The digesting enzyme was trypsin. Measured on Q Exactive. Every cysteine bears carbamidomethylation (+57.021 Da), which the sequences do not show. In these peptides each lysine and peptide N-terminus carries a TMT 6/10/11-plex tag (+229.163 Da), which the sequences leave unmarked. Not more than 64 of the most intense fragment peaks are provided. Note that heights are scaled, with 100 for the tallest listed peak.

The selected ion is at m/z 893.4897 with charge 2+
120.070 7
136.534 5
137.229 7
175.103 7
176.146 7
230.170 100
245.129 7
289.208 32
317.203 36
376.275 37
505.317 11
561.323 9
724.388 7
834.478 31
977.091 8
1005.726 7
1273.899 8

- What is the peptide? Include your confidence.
  1) SPFYLDSLEEK - secure, 99%

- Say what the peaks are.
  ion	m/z
cleaved tag	230.170
internal PF	245.129
a1	289.208
b1	317.203
y1	376.275
y2	505.317
b3	561.323
b4	724.388
y5	834.478

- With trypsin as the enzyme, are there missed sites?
  No.

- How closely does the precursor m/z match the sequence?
  Theoretical m/z 893.4874; mass error +2.6 ppm.

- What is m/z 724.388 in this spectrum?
  It is b4 at m/z 724.388: the first 4 residues (SPFY), charge 1+.